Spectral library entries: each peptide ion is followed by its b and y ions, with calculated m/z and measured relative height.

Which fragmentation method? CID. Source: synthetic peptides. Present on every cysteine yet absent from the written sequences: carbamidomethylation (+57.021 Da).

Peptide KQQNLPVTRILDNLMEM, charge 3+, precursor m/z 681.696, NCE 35
[
193.113|0.1 b3^2
250.135|0.1 b4^2
257.161|0.3 b2
279.101|4.8 y2
355.203|0.3 b6^2
385.219|0.1 b3
410.141|2.9 y3
455.261|0.4 b8^2
499.262|0.4 b4
523.225|1.2 y4
533.312|1.3 b9^2
567.786|0.8 y9^2
589.854|3.1 b10^2
612.346|0.8 b5
618.310|1.5 y10^2
637.268|2.4 y5
646.396|13.8 b11^2
667.844|1.4 y11^2
703.909|5.7 b12^2
709.399|0.8 b6
716.370|0.7 y12^2
752.295|3.2 y6
760.931|7.2 b13^2
772.912|0.6 y13^2
808.468|1.9 b7
817.473|51.9 b14^2
865.379|2.0 y7
882.993|97.3 b15^2
893.963|0.6 y15^2
909.515|0.6 b8
947.514|100.0 b16^2
978.463|0.4 y8
1065.616|0.2 b9
1134.565|0.2 y9
1178.700|0.1 b10
1235.612|0.2 y10
1406.811|0.1 b12
]

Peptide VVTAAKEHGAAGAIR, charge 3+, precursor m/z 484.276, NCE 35
[
175.119|0.5 y1
180.124|0.1 y3^2
199.144|5.3 b2
208.634|0.1 y4^2
244.153|0.2 y5^2
279.672|0.1 y6^2
288.203|0.2 y2
300.192|1.1 b3
308.182|0.2 y7^2
350.205|0.1 b7^2
359.240|0.3 y3
371.229|0.3 b4
376.712|0.9 y8^2
416.262|2.4 y4
418.735|24.4 b8^2
441.233|0.5 y9^2
442.266|0.5 b5
447.246|1.1 b9^2
487.299|0.5 y5
505.281|1.8 y10^2
518.283|0.7 b11^2
540.799|7.8 y11^2
546.793|0.1 b12^2
558.336|1.6 y6
570.361|0.1 b6
576.318|10.6 y12^2
582.312|0.2 b13^2
615.357|3.9 y7
626.841|100.0 y13^2
676.376|2.0 y14^2
699.404|0.2 b7
752.416|0.7 y8
836.462|0.2 b8
881.459|0.7 y9
893.484|0.1 b9
964.521|0.1 b10
1009.554|0.1 y10
1080.591|0.1 y11
]

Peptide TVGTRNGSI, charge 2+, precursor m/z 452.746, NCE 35
[
132.102|0.6 y1
201.123|28.8 b2
219.134|1.1 y2
258.145|1.4 b3
258.150|1.4 b5^2
276.155|0.5 y3
315.172|0.3 b6^2
324.177|0.1 y6^2
343.683|1.3 b7^2
352.688|9.3 y7^2
359.193|0.9 b4
387.199|4.8 b8^2
390.198|1.8 y4
402.222|3.0 y8^2
515.294|3.1 b5
546.299|2.1 y5
629.337|0.9 b6
647.347|2.6 y6
686.358|5.0 b7
704.369|100.0 y7
773.390|4.6 b8
803.437|0.5 y8
]